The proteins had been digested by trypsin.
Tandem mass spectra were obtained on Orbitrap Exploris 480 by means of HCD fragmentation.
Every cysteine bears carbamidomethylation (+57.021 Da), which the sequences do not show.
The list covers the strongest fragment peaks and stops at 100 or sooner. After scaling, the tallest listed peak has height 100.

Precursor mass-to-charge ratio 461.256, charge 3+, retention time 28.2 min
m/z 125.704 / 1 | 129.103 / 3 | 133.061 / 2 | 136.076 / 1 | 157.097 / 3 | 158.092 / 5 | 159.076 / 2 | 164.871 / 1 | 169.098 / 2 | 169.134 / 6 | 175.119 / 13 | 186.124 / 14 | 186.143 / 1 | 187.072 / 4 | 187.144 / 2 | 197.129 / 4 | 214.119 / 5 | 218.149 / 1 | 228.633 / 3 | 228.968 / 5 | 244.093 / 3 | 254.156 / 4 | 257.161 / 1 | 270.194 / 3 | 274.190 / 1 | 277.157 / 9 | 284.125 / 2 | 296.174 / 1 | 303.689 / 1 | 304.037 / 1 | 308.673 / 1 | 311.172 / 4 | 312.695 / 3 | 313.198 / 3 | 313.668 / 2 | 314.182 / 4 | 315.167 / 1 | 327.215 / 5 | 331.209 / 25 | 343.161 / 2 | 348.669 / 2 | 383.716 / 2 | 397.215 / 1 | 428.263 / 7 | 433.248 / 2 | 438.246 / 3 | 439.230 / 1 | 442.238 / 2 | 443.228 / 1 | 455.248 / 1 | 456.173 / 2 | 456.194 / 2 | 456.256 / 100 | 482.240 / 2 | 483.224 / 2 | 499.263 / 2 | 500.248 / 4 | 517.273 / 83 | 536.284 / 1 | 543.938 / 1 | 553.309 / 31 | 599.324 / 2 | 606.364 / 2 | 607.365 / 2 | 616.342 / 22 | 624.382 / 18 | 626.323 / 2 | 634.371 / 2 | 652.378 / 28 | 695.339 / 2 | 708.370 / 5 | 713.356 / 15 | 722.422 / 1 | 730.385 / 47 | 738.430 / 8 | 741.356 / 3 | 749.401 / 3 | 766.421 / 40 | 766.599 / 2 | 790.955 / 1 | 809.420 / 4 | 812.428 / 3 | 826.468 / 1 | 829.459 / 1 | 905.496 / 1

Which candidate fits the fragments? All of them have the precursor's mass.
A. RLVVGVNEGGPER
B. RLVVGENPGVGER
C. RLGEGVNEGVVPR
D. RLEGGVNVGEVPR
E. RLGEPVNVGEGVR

E - RLGEPVNVGEGVR. The counts of b and y ions that match are 2 for A, 4 for B, 6 for C, 5 for D and 18 for E.

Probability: 99%
Peak identities:
- b4+, 456.26
- y5+, 517.27
- y7+, 730.39
- b7+, 766.42
- b5+, 553.31
- b6+, 652.38
- y3+, 331.21
- y6+, 616.34
- a6+, 624.38
- y7-NH3+, 713.36
- internal VN-CO, 186.12
- y1+, 175.12
- b5++, 277.16
- a7+, 738.43
- a4+, 428.26
- internal PV-CO, 169.13
- y1-NH3+, 158.09
- b3+, 327.22
- internal VN, 214.12
- internal PVN, 311.17
- y3-NH3+, 314.18
- y5-NH3+, 500.25
- internal GE, 187.07
- internal PV, 197.13
- b4-H2O+, 438.25
- b4++, 228.63
- internal VG, 157.10
- b7-NH3+, 749.40
- internal VG-CO, 129.10
- internal GEG, 244.09
- b2+, 270.19
- y3-H2O+, 313.20
- y8-NH3+, 812.43
- b8++, 433.25
- internal VGEG, 343.16
- y4-H2O+, 442.24
- b7++, 383.72
- internal GE-CO, 159.08
- b6-H2O+, 634.37
- y5-H2O+, 499.26
- internal GEP, 284.13
- y2+, 274.19
- y2-NH3+, 257.16
- y6++, 308.67
- b5-NH3+, 536.28
- y8+, 829.46
- y4-NH3+, 443.23
- p-H2O+++, 455.25
- b4-NH3+, 439.23